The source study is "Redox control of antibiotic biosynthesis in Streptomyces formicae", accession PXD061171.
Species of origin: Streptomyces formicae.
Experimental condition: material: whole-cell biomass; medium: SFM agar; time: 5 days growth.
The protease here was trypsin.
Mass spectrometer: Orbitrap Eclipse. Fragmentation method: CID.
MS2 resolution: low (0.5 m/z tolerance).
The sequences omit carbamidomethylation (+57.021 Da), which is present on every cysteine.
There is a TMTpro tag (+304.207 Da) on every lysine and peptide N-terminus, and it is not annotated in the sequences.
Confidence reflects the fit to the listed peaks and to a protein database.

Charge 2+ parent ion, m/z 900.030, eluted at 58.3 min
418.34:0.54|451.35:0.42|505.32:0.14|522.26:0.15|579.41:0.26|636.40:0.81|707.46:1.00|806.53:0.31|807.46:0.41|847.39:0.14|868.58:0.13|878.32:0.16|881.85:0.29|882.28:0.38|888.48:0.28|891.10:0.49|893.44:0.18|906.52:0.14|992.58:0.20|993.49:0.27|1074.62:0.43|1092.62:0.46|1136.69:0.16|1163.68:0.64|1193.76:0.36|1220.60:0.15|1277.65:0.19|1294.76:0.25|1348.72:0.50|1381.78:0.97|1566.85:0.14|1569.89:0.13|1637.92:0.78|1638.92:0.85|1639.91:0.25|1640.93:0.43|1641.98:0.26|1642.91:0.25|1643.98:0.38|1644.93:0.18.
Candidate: ISTGGSVSVAGGAK - secure
Modifications: only the fixed ones | Calculated monoisotopic mass: 1798.0446 Da | Share of listed intensity explained: 67% | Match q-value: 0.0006 | Taxon: Streptomyces formicae | Peptide ends: one end was not made by the enzyme | Order taken from the database: G5-S6
Explained peaks:
451.35 y1
522.26 y2
579.41 y3
636.40 y4
707.46 y5
806.53 y6
893.44 y7
992.58 y8
1136.69 y10
1193.76 y11
1294.76 y12
1381.78 y13
418.34 b1
505.32 b2
807.46 b6
906.52 b7
993.49 b8
1092.62 b9
1163.68 b10
1220.60 b11
1277.65 b12
1348.72 b13
888.48 b7-H2O
1074.62 b9-H2O
891.10 prec-H2O(2+)